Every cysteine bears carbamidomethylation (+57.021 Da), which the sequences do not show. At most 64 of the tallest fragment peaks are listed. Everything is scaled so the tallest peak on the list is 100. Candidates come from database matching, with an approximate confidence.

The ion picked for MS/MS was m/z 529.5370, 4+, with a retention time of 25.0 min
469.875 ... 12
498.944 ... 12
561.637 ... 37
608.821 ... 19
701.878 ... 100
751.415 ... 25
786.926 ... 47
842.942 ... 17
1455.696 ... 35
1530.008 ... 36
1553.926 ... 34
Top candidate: LATEQAVSVEANKETNVRR
Probability correct: 60%
Could also be: something else (prob. 40%)
Annotated peaks: y10++ = 608.821 | y12++ = 701.878 | y13++ = 751.415 | y14++ = 786.926

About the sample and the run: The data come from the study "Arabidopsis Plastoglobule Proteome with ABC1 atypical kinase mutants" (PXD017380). Sample: Arabidopsis thaliana. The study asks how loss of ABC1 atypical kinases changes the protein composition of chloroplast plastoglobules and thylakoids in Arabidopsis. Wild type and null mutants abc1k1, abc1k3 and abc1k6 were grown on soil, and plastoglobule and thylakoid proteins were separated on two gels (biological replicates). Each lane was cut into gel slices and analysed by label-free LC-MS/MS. Sample conditions: strain: Col-0; time: 2.5 weeks growth; medium: soil, 16 hour photoperiod. The protein sample was treated with trypsin for digestion. What were the spectra measured on? Q Exactive.